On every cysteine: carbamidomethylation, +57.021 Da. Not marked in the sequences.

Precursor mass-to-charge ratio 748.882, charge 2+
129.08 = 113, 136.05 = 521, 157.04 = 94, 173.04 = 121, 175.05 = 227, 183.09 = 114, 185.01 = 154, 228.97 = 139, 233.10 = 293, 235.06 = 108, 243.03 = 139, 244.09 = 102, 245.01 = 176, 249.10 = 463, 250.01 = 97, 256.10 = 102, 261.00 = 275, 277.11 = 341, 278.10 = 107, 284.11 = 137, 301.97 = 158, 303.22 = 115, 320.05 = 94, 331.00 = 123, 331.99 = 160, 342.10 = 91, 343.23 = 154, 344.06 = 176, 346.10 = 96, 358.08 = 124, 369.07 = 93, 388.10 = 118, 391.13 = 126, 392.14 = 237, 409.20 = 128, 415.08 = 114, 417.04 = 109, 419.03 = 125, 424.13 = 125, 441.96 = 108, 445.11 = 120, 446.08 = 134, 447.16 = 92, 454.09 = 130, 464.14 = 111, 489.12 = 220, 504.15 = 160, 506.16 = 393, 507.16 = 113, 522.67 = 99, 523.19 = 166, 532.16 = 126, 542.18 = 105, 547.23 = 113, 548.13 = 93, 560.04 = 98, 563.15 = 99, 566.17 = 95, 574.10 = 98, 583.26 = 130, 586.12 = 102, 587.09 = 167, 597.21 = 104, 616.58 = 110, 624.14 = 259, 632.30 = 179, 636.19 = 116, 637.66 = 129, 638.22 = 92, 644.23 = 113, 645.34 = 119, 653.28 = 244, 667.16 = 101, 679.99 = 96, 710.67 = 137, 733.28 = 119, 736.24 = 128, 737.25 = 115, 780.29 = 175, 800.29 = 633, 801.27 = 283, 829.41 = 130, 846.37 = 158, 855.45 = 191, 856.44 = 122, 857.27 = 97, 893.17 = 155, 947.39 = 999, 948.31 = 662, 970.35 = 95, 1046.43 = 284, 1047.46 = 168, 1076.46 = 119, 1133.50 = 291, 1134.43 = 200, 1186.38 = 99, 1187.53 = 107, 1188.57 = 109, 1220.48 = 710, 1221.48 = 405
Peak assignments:
947.39  y7
1220.48  y10
948.31  y7 M+1
800.29  y6
136.05  immonium Y
249.10  a2
1221.48  y10 M+1
506.16  y4
277.11  b2
1133.50  y9
1046.43  y8
801.27  y6 M+1
653.28  y5
392.14  y3-NH3
175.05  y1
489.12  y4-NH3
1134.43  y9 M+1
1047.46  y8 M+1
409.20  y3
391.13  y3-H2O
532.16  b5-H2O
636.19  y5-NH3
507.16  y4 M+1
346.10  b3-H2O
157.04  y1-H2O
Interpretation: LYSSVFFFPYAR
Match confidence: firm
Modifications: none | Molecular formula: C76H101N15O17 | Intensity explained: 46% | Bonds covered: 9 of 11 | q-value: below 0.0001 | From protein: protein O-GlcNAc transferase (Tery_2387, Q112G9) | Organism: Trichodesmium erythraeum | Observed mass: 1495.749 Da

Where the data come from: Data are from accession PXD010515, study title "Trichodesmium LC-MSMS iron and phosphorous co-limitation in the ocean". Species: Trichodesmium erythraeum IMS101. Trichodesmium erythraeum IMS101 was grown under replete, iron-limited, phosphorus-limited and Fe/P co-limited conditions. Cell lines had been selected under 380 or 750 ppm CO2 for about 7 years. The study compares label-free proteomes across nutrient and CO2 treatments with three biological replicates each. Sample conditions: strain: IMS101. Digestion protease: trypsin. The mass spectrometer was Orbitrap Fusion. Expect fragment mass errors of up to 0.5 m/z.